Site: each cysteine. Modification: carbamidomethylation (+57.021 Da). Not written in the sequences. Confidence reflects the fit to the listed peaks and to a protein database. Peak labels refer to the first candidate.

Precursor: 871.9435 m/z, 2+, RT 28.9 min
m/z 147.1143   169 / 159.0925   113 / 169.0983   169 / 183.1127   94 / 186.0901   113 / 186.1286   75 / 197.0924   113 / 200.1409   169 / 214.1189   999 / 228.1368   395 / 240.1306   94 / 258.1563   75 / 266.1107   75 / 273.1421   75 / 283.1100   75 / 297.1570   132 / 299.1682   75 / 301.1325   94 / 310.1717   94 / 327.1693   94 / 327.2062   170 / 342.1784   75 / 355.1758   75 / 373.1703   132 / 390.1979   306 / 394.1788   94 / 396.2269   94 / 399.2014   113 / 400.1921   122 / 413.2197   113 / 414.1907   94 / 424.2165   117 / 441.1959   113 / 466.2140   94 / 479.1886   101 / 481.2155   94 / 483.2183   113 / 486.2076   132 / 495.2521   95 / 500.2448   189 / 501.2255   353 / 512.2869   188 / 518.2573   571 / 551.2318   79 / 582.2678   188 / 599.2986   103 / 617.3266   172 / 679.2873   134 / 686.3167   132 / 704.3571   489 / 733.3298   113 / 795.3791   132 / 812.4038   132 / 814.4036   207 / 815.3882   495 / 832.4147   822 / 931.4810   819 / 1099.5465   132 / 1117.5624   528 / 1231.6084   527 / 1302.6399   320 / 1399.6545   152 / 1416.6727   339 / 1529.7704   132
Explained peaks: 147.1143 [y1] | 159.0925 [immonium W] | 197.0924 [b2-NH3] | 214.1189 [b2] | 310.1717 [b3-NH3] | 327.2062 [b3] | 342.1784 [internal NIN] | 373.1703 [y3-NH3] | 390.1979 [y3] | 424.2165 [b4-NH3] | 486.2076 [internal NANW] | 495.2521 [b5-NH3] | 500.2448 [y4-H2O] | 501.2255 [y4-NH3] | 512.2869 [b5] | 518.2573 [y4] | 617.3266 [y5] | 704.3571 [y6] | 795.3791 [b7-NH3] | 812.4038 [b7] | 814.4036 [y7-H2O] | 815.3882 [y7-NH3] | 832.4147 [y7] | 931.4810 [y8] | 1099.5465 [y9-H2O] | 1117.5624 [y9] | 1231.6084 [y10] | 1302.6399 [y11] | 1399.6545 [y12-NH3] | 1416.6727 [y12] | 1529.7704 [y13]
Ranked matches:
1. VNINANWVQSVQNEK [99%]
Mods: none; Calculated monoisotopic mass: 1741.8747 Da; Precursor error: -1.3 ppm; Cleavages seen: 12 of 14; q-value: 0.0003; Source protein: Aminopeptidase (LOC101506534, A0A1S2Y9D8); Residues: 847-861; Taxon: Cicer arietinum; Measured neutral mass: 1741.872 Da

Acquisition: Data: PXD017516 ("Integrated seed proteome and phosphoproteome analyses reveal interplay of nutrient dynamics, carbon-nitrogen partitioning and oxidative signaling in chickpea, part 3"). The sample material stems from Cicer arietinum. Conditions of this sample: material: seed; extract: TiO2 phosphopeptide enrichment. Proteolysis was carried out with trypsin. These spectra were measured on TripleTOF 6600.